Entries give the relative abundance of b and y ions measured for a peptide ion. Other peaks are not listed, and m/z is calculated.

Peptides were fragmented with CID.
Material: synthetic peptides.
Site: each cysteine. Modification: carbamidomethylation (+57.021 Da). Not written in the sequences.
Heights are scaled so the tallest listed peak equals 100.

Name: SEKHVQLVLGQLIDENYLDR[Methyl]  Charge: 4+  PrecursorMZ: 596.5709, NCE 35
{189.13, 2} y1
{290.66, 2} y4++
{304.16, 9} y2
{347.68, 1} y5++
{407.23, 2} b11+++
{411.73, 3} b7++
{417.25, 31} y3
{444.93, 23} b12+++
{461.26, 8} b8++
{469.71, 14} y7++
{482.24, 67} b4
{517.80, 12} b9++
{520.96, 14} b14+++
{526.26, 15} y8++
{546.31, 3} b10++
{563.98, 13} b15+++
{580.31, 17} y4
{581.30, 8} b5
{582.80, 8} y9++
{610.34, 37} b11++
{646.83, 7} y10++
{656.35, 48} b17+++
{666.89, 100} b12++
{680.37, 1} y17+++
{694.35, 27} y5
{709.36, 3} b6
{723.43, 52} b13++
{732.38, 9} b19+++
{780.94, 14} b14++
{822.45, 2} b7
{823.39, 9} y6
{845.46, 5} b15++
{902.48, 16} b16++
{921.52, 17} b8
{938.42, 40} y7
{984.02, 6} b17++
{1034.60, 3} b9
{1051.51, 4} y8

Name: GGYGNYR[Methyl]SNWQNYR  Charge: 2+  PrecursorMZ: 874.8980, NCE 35
{278.11, 3} b3
{338.18, 7} y2
{435.20, 10} b8++
{449.18, 4} b5
{452.23, 12} y3
{484.22, 4} y7++
{492.22, 4} b9++
{569.28, 4} y8++
{580.28, 15} y4
{585.26, 7} b10++
{612.24, 8} b6
{649.29, 4} b11++
{650.81, 14} y9++
{706.31, 3} b12++
{707.83, 3} y10++
{736.34, 7} y11++
{766.36, 25} y5
{782.36, 23} b7
{787.84, 10} b13++
{817.88, 6} y12++
{846.39, 46} y13++
{880.41, 9} y6
{967.44, 100} y7
{983.43, 14} b9
{1137.55, 1} y8
{1169.51, 19} b10
{1297.57, 26} b11
{1300.62, 2} y9
{1411.61, 20} b12
{1574.68, 24} b13

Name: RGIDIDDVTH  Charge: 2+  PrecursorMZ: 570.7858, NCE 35
{257.12, 22} y2
{327.21, 2} b3
{356.19, 17} y3
{407.68, 2} y7++
{442.24, 41} b4
{442.73, 7} b8++
{464.22, 3} y8++
{471.22, 23} y4
{493.25, 22} b9++
{555.32, 6} b5
{586.25, 2} y5
{670.35, 41} b6
{699.33, 26} y6
{785.38, 64} b7
{814.36, 2} y7
{884.45, 55} b8
{927.44, 1} y8
{984.46, 2} y9
{985.49, 100} b9

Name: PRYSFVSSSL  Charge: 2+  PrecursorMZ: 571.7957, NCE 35
{219.13, 22} y2
{254.16, 5} b2
{306.17, 7} y3
{326.17, 5} b5++
{375.70, 11} b6++
{393.20, 16} y4
{417.22, 4} b3
{419.22, 13} b7++
{462.73, 39} b8++
{492.27, 22} y5
{504.26, 18} b4
{506.25, 23} b9++
{523.27, 4} y9++
{639.33, 2} y6
{651.32, 17} b5
{726.37, 2} y7
{750.39, 100} b6
{837.43, 40} b7
{889.43, 4} y8
{924.46, 47} b8
{1011.49, 11} b9

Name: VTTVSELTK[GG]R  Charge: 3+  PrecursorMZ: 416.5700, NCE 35
{175.12, 2} y1
{201.12, 16} b2
{259.66, 4} y3++
{316.20, 10} y4++
{380.72, 1} y5++
{401.24, 1} b4
{424.24, 5} y6++
{473.77, 7} y7++
{518.30, 11} y3
{524.29, 100} y8++
{574.82, 18} y9++
{617.31, 2} b6
{631.39, 3} y4
{847.46, 4} y6

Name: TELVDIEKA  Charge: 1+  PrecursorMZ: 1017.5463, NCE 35
{344.18, 30} b3
{347.19, 8} y3
{443.25, 17} b4
{460.28, 30} y4
{558.28, 68} b5
{575.30, 46} y5
{671.36, 72} b6
{674.37, 21} y6
{787.46, 68} y7
{800.40, 95} b7
{916.50, 5} y8
{928.50, 100} b8

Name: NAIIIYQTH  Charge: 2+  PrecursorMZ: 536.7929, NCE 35
{186.09, 5} b2
{257.12, 2} y2
{299.17, 65} b3
{385.18, 7} y3
{387.71, 3} y6++
{412.26, 28} b4
{444.25, 6} y7++
{479.77, 5} y8++
{525.34, 25} b5
{548.25, 25} y4
{661.33, 45} y5
{688.40, 6} b6
{774.41, 100} y6
{816.46, 3} b7
{887.50, 22} y7
{917.51, 2} b8

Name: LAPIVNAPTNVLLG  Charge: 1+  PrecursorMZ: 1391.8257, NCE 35
{494.33, 1} b5
{608.38, 2} b6
{679.41, 9} b7
{713.42, 28} y7
{784.46, 10} y8
{877.51, 7} b9
{898.50, 7} y9
{991.56, 6} b10
{997.57, 4} y10
{1090.63, 63} b11
{1203.71, 46} b12
{1207.70, 60} y12
{1278.74, 2} y13
{1316.79, 100} b13

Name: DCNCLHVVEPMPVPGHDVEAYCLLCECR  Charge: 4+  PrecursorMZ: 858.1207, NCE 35
{335.15, 5} y2
{369.16, 3} y5++
{425.70, 2} y6++
{450.18, 1} b7++
{464.19, 9} y3
{499.71, 3} b8++
{505.71, 4} y7++
{550.14, 3} b4
{564.23, 10} b9++
{587.25, 3} y8++
{612.76, 8} b10++
{614.94, 1} b16+++
{622.76, 1} y9++
{624.22, 44} y4
{626.94, 2} y15+++
{653.28, 2} b17+++
{663.22, 2} b5
{678.28, 33} b11++
{686.31, 2} b18+++
{687.29, 2} y10++
{692.31, 13} y17+++
{726.81, 6} b12++
{729.32, 2} b19+++
{735.99, 2} y18+++
{737.31, 27} y5
{753.00, 7} b20+++
{768.34, 49} y19+++
{776.34, 4} b13++
{794.33, 3} y12++
{800.28, 4} b6
{807.35, 7} b21+++
{811.35, 4} y20+++
{824.87, 4} b14++
{844.38, 2} y21+++
{850.39, 11} y6
{877.40, 1} y22+++
{898.39, 19} b23+++
{899.35, 7} b7
{921.91, 2} b16++
{923.09, 2} y23+++
{936.09, 32} b24+++
{939.90, 21} y15++
{960.78, 3} y24+++
{989.43, 15} y16++
{998.42, 9} b8
{1010.42, 9} y7
{1028.96, 3} b18++
{1032.44, 10} b26+++
{1037.96, 100} y17++
{1052.14, 7} y26+++
{1093.48, 4} b19++
{1103.48, 5} y18++
{1105.48, 1} y27+++
{1127.46, 27} b9
{1129.00, 21} b20++
{1152.01, 35} y19++
{1173.48, 3} y8
{1210.53, 13} b21++
{1216.53, 5} y20++
{1244.52, 5} y9
{1290.54, 12} b22++
{1347.08, 12} b23++
{1355.55, 9} b11
{1403.63, 5} b24++
{1551.68, 1} b13

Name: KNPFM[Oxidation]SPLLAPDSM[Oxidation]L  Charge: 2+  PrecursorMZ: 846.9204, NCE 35
{366.17, 3} y3
{578.25, 82} y5
{634.30, 5} b5
{649.29, 50} y6
{721.33, 6} b6
{762.37, 8} y7
{781.37, 8} b14++
{931.47, 11} b8
{972.51, 8} y9
{1044.55, 57} b9
{1059.54, 7} y10
{1115.59, 100} b10
{1206.57, 2} y11
{1327.67, 4} b12
{1414.70, 3} b13
{1450.70, 6} y13

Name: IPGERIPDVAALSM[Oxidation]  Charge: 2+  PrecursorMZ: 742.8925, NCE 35
{253.09, 34} y2
{366.17, 20} y3
{397.21, 4} b4
{437.21, 15} y4
{439.74, 4} b8++
{489.27, 3} b9++
{508.24, 17} y5
{524.79, 9} b10++
{544.79, 2} y10++
{553.31, 14} b5
{560.31, 67} b11++
{607.31, 14} y6
{609.31, 8} y11++
{616.85, 22} b12++
{637.82, 25} y12++
{660.37, 16} b13++
{666.39, 45} b6
{686.35, 39} y13++
{722.34, 3} y7
{763.45, 3} b7
{819.39, 35} y8
{878.47, 24} b8
{932.48, 6} y9
{977.54, 41} b9
{1048.58, 52} b10
{1088.58, 5} y10
{1119.62, 62} b11
{1217.62, 1} y11
{1232.70, 100} b12
{1274.64, 7} y12
{1319.73, 17} b13

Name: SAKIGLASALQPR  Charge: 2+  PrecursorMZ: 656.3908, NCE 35
{272.17, 15} y2
{287.17, 7} b3
{400.26, 52} b4
{457.28, 7} b5
{513.31, 14} y4
{569.33, 2} b12++
{570.36, 20} b6
{577.36, 30} y11++
{584.35, 13} y5
{612.87, 2} y12++
{641.40, 19} b7
{671.38, 32} y6
{728.43, 5} b8
{742.42, 39} y7
{799.47, 6} b9
{855.50, 13} y8
{912.55, 100} b10
{1025.61, 37} y10
{1040.61, 18} b11